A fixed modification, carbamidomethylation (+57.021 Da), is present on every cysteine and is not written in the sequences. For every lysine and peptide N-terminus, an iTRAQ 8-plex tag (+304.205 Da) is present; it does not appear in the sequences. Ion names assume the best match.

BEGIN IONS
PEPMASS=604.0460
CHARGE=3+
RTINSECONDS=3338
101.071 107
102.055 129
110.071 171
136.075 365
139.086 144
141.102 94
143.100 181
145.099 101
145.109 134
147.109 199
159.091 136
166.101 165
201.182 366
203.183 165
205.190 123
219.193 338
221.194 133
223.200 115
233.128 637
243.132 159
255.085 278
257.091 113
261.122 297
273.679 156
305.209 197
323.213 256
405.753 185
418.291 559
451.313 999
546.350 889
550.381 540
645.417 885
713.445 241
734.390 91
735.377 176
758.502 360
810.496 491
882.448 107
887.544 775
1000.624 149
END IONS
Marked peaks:
  451.313 y1 +K
  550.381 y2 +V
  713.445 y3 +Y
  810.496 y4 +P
  405.753 y4^2+
  418.291 b1 +L
  546.350 b2 +Q
  645.417 b3 +V
  758.502 b4 +L
  887.544 b5 +E
  1000.624 b6 +L
  233.128 int PY-CO
  243.132 int LE
  261.122 int PY
  101.071 imm Q
  102.055 imm E
  136.075 imm Y
  305.209 whole tag
Proposed sequence: LQVLELPYVK, confident, 99%
Mods: only the fixed ones
Formula: C72[13C]14H144N18[15N]2O21
Calculated monoisotopic mass: 1809.1225 Da
Error: -3.5 ppm
Explained intensity: 68%
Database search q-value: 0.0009
Source protein: Leukocyte elastase inhibitor (serpinB1, A0A4D6D1K8)
Location: 214-223

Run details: Cleaved with trypsin. Source instrument: Q Exactive.